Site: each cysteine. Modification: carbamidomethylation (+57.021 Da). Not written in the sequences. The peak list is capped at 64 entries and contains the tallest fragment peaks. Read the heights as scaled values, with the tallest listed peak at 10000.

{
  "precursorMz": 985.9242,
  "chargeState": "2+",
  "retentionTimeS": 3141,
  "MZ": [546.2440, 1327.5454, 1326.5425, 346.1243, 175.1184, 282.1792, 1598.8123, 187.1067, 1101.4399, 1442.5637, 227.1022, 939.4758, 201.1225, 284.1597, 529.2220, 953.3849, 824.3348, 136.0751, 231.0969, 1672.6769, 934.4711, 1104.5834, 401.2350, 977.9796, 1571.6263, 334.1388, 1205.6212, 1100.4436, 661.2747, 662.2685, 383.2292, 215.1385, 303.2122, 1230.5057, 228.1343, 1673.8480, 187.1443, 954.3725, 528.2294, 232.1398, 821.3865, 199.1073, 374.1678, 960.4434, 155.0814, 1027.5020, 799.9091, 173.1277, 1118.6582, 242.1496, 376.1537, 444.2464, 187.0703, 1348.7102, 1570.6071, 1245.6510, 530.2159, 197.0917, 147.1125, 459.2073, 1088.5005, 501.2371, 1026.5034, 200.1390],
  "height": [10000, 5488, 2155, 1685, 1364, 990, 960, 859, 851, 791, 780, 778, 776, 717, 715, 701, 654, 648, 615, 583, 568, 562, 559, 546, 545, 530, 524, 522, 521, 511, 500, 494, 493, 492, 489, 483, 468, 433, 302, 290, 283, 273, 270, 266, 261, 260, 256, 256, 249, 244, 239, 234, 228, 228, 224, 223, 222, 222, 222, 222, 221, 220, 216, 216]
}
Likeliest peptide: VSLTEDPEFEYDPCNR
Reliability: very high, 99%
Other possibilities: none in contention
PTMs: only the fixed ones
Molecular formula: C84H123N21O32S
Theoretical neutral mass: 1969.8364 Da
Cleavages seen: 9 of 15
Observed mass: 1969.834 Da
Stretches of unproven order: V1-S2, L3-T4, E5-D6, P7-E8, P13-N15
Ion assignments: imm Y (136.0751); int(SL-CO) (173.1277); y1 (175.1184); b2 (187.1067); int(LT-CO) (187.1443); int(PE-CO) (199.1073); int(SL) (201.1225); int(LT) (215.1385); int(PE) (227.1022); int(TE) (231.0969); b3-H2O (282.1792); int(TED) (346.1243); int(PEF) (374.1678); b4-H2O (383.2292); b4 (401.2350); int(LTED) (459.2073); y4-H2O (528.2294); y4-NH3 (529.2220); y4 (546.2440); y5 (661.2747); y6 (824.3348); y7 (953.3849); y8 (1100.4436); y10 (1326.5425); y12 (1570.6071)

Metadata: The sample was obtained from Phaeodactylum tricornutum. Sample details: material: cells. The protein sample was treated with trypsin for digestion. What were the spectra measured on? Q Exactive Plus.